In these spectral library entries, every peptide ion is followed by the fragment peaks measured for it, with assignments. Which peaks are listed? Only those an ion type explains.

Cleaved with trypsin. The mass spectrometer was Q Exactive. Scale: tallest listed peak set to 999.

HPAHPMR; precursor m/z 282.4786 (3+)
158.093 266 y1-NH3
175.119 944 y1
202.110 454 y3++
235.119 170 b2
270.640 127 b5++
288.147 589 b3-H2O
306.159 705 b3
386.188 107 y3-NH3
403.213 999 y3
540.270 178 b5
611.312 144 y5
708.362 359 y6
845.421 321 precursor
Confidence in the match: 99%

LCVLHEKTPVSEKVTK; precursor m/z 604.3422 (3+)
129.102 124 y1-H2O
189.106 23 a2
217.101 27 b2
248.161 18 y2
316.170 22 b3
541.299 11 internal PVSEK
691.399 39 y6
695.354 14 b6
790.468 13 y7
823.449 13 b7
887.519 94 y8
924.494 31 b8
970.553 11 y9-H2O
988.564 21 y9
1120.607 17 b10
1245.692 18 y11
1364.753 10 y12-H2O
1382.775 67 y12
1495.845 37 y13
1594.917 51 y14
1664.902 11 b15
1811.008 999 precursor
Confidence in the match: 99%